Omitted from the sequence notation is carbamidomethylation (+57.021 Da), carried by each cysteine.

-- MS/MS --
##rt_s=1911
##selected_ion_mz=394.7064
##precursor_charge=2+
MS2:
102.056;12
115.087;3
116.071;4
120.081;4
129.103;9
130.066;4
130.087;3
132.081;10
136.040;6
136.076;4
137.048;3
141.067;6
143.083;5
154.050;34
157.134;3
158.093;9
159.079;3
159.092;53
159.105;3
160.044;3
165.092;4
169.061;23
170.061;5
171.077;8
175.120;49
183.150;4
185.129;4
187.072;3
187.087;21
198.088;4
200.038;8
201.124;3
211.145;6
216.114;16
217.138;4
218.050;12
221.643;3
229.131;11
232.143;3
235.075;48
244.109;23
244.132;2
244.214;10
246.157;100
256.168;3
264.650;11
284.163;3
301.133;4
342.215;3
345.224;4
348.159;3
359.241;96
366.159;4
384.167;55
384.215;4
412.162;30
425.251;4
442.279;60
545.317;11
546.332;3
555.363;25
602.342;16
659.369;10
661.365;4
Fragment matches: 102.056 a1 | 157.134 IA-CO internal | 158.093 y1-NH3 | 159.079 a2 | 159.092 imm W | 169.061 b2-H2O | 175.120 y1 | 185.129 IA internal | 187.072 b2 | 216.114 GW-CO internal | 229.131 y2-NH3 | 244.109 GW internal | 246.157 y2 | 264.650 y4-NH3²⁺ | 342.215 y3-NH3 | 359.241 y3 | 412.162 b4-H2O | 545.317 y4 | 602.342 y5 | 659.369 y6
Possible identities:
* EGGWIAR | firm, 99%
Modified residues: none
Cleavages seen: 6 of 6
From protein: Lunapark zinc ribbon domain-containing protein (AXG93_3217s1540, A0A176VWK3)
Residues: 302-308
Species: Marchantia polymorpha
Peptide ends: one end was not made by the enzyme

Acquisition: The sample analysed here came from Marchantia polymorpha. The proteins had been digested by trypsin. Acquisition details: instrument Q Exactive, fragmentation HCD.